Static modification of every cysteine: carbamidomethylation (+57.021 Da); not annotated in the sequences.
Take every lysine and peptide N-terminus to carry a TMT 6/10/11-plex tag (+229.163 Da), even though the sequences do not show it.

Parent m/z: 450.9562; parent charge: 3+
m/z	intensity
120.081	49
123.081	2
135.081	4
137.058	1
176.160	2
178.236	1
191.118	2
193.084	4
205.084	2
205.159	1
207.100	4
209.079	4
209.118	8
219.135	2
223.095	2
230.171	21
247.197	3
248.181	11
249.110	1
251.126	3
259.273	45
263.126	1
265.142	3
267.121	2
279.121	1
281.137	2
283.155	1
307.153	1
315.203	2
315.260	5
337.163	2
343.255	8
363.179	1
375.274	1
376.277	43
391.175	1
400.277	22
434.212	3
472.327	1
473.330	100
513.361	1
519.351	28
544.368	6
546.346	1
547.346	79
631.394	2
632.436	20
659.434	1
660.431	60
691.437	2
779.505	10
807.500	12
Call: IGFLFAPK
Probability: 99%
Other possibilities: -
Formula: C62[13C]8H109N11[15N]2O13 | Theoretical neutral mass: 1349.8477 Da | Error: -0.7 ppm | Intensity explained: 78% | Cleavages seen: 7 of 7 | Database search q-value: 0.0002 | Species: Bacillus subtilis | Stretches of unproven order: none
Peak identities: 120.08: Imm-F | 230.17: whole tag | 315.26: a_1 | 343.26: b_1 | 376.28: y_1 | 400.28: b_2 | 473.33: y_2 | 519.35: a_3 | 544.37: y_3 | 547.35: b_3 | 632.44: a_4 | 660.43: b_4 | 691.44: y_4 | 779.51: a_5 | 807.50: b_5

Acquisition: Sample origin: Bacillus subtilis PY79. Conditions of this sample: strain: PY79; material: mature spores; extract: high pH reversed-phase peptide fraction; fraction: 8. For digestion, trypsin was used. These spectra were measured on Orbitrap Fusion.